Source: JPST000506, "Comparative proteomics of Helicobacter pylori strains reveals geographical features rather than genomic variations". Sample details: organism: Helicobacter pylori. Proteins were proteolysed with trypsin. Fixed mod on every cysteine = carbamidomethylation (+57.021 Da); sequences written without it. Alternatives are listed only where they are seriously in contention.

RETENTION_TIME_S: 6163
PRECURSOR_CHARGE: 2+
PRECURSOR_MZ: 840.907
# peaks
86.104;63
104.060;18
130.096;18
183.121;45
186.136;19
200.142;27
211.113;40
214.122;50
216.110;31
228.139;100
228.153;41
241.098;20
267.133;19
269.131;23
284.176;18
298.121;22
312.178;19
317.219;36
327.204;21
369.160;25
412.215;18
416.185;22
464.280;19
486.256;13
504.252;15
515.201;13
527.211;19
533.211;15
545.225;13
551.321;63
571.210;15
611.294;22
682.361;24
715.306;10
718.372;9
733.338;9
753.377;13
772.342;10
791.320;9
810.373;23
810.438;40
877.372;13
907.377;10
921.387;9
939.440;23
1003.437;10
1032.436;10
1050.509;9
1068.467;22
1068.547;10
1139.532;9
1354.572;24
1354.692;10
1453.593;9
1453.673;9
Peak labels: 317.219 [y(3)], 464.280 [y(4)], 551.321 [y(5)], 682.361 [y(6)], 753.377 [y(7)], 810.438 [y(8)], 939.440 [y(9)], 1068.467 [y(10)], 1139.532 [y(11)], 1453.673 [y(14)], 228.139 [b(2)], 327.204 [b(3)], 1050.509 [y(10)-18], 718.372 [y(14)-18^2], 211.113 [b(2)-17], 200.142 [a(2)]
ID: LNVNTAEEGAMSFGIK [high, 99%]
Molecular formula: C72H117N19O25S | Monoisotopic mass: 1679.8189 Da | Intensity explained: 38% | From protein: Phosphogluconate dehydratase (edd, A0A7K1P239) | Taxon: Helicobacter pylori